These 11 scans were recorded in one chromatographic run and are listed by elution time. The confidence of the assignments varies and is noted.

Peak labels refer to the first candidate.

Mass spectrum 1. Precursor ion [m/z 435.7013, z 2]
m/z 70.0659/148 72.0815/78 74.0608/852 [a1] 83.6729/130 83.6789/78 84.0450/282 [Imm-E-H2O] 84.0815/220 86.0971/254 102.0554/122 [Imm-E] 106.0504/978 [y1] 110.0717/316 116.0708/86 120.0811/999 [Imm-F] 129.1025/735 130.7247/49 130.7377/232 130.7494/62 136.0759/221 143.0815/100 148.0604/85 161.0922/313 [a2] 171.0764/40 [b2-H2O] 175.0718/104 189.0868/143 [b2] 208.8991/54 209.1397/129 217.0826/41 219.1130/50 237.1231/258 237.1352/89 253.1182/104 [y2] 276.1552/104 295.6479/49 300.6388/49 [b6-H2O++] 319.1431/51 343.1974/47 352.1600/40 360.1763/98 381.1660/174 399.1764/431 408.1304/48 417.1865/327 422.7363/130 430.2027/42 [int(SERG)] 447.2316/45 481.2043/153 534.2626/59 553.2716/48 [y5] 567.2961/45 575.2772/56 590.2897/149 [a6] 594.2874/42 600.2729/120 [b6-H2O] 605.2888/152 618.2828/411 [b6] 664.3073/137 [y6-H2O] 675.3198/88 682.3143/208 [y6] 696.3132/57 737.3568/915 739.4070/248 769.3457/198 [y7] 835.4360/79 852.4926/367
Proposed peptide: TSERGSFS
Match probability: 90%
Also possible: none close
Backbone bonds with an ion: 5 of 7
Taxon: Homo sapiens
Neutral mass: 869.388 Da

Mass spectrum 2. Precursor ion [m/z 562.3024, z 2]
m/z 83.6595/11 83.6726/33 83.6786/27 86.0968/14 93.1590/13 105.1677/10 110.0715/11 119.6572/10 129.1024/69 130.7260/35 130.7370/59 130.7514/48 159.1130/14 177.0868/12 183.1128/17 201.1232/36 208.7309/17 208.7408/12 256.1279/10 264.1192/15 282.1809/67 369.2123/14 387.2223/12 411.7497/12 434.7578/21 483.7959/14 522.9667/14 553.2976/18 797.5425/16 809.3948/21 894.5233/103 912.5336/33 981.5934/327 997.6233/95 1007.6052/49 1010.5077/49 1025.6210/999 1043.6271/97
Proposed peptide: unknown
Neutral mass: 1122.590 Da

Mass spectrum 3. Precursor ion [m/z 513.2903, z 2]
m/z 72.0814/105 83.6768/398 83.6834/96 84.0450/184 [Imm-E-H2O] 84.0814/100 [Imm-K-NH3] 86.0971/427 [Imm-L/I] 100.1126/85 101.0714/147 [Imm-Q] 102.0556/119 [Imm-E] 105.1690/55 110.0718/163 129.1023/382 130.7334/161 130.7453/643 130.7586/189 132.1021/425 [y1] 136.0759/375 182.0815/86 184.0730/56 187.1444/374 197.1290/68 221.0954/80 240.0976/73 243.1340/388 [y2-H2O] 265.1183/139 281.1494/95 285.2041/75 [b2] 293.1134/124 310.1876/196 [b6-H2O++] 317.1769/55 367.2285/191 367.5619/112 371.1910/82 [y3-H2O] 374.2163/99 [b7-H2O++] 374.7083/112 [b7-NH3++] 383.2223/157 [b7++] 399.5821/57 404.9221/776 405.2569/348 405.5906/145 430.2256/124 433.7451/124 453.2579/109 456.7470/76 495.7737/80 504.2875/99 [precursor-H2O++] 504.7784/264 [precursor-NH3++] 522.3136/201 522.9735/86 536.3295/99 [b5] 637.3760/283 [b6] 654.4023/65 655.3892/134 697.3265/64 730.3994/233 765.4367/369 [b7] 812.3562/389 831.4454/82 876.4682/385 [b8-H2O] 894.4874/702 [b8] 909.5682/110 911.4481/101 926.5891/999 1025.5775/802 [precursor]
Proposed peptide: RKGPPTQEL
Match probability: 80%
Also possible: none close
Neutral mass: 1024.566 Da

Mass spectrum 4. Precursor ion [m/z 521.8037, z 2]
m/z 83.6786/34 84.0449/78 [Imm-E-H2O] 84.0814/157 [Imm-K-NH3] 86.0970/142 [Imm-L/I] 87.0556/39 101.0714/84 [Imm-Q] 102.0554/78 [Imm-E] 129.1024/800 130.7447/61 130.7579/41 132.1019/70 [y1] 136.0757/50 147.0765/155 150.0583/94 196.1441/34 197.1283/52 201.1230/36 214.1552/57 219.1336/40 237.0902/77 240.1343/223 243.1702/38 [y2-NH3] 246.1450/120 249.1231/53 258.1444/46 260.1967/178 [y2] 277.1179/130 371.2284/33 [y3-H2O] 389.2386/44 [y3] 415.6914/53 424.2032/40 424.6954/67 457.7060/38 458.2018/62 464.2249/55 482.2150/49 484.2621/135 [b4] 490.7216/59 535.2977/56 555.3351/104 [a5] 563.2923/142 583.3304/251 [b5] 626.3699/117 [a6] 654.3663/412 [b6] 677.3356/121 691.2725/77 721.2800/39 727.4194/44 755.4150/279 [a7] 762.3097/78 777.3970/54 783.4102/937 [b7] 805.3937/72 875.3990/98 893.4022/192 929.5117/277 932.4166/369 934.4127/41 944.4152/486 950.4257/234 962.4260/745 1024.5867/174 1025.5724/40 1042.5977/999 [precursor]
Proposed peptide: RQAQVAEKL
Match probability: 90%
Also possible: none close
Backbone bonds with an ion: 5 of 8
Taxon: Homo sapiens
Neutral mass: 1041.593 Da

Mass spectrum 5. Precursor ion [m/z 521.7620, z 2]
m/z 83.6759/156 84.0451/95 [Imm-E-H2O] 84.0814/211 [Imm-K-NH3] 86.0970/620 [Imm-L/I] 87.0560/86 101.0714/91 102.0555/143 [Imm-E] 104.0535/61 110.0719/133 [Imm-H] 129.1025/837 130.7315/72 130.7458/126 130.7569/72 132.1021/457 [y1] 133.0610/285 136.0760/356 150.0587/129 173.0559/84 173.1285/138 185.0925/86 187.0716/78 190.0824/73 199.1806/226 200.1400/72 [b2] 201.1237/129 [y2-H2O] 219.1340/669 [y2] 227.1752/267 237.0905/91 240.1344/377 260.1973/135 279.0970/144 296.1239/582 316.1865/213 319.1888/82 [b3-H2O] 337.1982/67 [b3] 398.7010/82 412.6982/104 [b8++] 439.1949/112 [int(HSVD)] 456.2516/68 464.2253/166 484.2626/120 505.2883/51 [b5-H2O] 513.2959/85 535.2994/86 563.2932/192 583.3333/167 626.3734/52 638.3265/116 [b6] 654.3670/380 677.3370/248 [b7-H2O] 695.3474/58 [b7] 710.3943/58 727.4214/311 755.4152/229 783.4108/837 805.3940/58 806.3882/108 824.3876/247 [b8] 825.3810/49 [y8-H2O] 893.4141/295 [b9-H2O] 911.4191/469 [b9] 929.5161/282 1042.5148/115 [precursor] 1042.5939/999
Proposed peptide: AKHSVDGESL
Match probability: 95%
Also possible: none close
Backbone bonds with an ion: 6 of 9
Taxon: Homo sapiens
Neutral mass: 1041.509 Da

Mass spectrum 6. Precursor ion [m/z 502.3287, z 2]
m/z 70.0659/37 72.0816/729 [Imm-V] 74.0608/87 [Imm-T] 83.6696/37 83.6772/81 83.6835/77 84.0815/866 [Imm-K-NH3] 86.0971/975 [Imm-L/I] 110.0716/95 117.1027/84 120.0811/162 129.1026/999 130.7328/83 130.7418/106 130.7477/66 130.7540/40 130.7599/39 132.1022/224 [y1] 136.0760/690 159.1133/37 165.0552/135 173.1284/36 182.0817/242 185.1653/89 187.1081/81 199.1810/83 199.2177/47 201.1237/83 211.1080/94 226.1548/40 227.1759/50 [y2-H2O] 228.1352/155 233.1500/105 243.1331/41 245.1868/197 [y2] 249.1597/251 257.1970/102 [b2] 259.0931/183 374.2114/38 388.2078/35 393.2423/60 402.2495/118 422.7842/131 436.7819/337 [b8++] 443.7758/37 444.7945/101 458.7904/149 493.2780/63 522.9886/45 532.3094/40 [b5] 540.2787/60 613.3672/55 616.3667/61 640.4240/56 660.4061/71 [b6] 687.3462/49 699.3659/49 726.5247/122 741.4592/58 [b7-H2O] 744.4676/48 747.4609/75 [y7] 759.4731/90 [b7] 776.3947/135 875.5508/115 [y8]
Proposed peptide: KKSTSKVLL
Match probability: 95%
Also possible: none close
Backbone bonds with an ion: 6 of 8
Taxon: Homo sapiens
Neutral mass: 1002.643 Da

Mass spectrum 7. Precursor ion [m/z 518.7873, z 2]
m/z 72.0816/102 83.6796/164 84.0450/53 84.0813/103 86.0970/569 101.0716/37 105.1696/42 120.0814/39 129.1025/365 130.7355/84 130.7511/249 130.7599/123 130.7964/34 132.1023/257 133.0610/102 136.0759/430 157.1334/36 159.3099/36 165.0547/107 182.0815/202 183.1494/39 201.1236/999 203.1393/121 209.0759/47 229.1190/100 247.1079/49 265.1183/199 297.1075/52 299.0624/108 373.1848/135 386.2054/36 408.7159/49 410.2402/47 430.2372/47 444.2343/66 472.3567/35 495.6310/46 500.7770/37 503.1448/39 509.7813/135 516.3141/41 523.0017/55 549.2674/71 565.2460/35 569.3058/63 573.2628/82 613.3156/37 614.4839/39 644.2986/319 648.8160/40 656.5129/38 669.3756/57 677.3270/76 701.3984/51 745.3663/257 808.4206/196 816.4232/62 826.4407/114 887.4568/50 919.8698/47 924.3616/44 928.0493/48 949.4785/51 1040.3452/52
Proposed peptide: unidentified
Neutral mass: 1035.560 Da

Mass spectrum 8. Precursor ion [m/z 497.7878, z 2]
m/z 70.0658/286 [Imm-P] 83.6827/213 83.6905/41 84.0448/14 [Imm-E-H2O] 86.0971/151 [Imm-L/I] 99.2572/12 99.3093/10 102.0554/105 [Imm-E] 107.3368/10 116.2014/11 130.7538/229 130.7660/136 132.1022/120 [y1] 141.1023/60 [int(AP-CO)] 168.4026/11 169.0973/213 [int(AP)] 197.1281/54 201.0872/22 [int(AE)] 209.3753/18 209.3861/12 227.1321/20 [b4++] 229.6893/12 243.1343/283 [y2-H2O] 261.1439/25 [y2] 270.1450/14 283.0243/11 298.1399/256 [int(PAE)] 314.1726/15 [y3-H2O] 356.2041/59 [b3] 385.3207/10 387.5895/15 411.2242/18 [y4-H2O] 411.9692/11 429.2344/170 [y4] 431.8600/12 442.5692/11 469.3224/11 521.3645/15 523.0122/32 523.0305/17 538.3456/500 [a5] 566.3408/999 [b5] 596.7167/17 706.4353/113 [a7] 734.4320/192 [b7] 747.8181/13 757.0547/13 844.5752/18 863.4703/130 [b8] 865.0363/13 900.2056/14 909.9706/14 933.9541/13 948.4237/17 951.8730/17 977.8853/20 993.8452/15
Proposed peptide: RQAPIPAEL
Match probability: 90%
Also possible: none close
Backbone bonds with an ion: 5 of 8
Taxon: Homo sapiens
Neutral mass: 993.561 Da

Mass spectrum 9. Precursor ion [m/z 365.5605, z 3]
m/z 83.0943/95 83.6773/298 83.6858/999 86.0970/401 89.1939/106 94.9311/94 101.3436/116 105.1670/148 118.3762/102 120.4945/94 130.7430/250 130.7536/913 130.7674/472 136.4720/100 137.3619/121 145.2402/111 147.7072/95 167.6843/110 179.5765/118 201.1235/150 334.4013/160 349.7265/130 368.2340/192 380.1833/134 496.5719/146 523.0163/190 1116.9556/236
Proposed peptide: unknown
Neutral mass: 1093.660 Da

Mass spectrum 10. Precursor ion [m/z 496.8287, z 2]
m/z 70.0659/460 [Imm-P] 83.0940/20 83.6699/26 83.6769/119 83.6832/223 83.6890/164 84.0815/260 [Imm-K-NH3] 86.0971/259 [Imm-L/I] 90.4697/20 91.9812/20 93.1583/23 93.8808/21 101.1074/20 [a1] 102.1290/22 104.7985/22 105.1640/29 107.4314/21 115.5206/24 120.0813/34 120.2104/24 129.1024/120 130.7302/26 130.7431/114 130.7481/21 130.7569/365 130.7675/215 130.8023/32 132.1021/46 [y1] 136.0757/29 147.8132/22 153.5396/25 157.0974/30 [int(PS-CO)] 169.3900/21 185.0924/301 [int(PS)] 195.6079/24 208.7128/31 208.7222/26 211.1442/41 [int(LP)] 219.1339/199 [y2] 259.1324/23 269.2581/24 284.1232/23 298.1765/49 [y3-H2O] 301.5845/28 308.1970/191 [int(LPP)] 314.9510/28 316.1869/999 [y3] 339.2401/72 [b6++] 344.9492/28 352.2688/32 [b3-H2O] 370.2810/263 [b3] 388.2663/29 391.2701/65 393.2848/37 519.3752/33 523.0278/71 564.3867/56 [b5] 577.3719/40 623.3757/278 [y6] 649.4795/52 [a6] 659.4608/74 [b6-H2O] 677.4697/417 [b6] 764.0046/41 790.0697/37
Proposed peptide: KKLPPLPSL
Match probability: 90%
Also possible: none close
Backbone bonds with an ion: 5 of 8
Taxon: Homo sapiens
Neutral mass: 991.643 Da

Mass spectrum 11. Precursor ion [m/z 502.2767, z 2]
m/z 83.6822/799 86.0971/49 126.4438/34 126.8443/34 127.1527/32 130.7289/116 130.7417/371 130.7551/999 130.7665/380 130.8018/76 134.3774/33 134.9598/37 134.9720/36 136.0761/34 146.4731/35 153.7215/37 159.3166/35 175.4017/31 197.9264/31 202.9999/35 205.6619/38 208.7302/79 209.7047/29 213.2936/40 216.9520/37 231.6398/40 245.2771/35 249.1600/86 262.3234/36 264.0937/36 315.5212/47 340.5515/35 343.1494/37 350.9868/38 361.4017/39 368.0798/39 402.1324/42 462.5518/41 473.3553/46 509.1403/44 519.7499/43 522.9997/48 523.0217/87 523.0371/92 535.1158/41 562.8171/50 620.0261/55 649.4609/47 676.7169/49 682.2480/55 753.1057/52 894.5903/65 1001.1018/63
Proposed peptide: no confident match
Neutral mass: 1002.539 Da

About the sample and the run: The biological material was derived from Homo sapiens. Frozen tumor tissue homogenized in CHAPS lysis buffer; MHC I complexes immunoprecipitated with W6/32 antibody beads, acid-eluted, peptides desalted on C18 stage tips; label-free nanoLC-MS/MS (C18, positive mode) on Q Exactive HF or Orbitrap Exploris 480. Recorded for this sample: material: lung tumor tissue; clinical group: non-small cell lung carcinoma; extract: MHC class I immunoprecipitation (W6/32), eluted peptides. The peptides went into the measurement without being digested by a protease.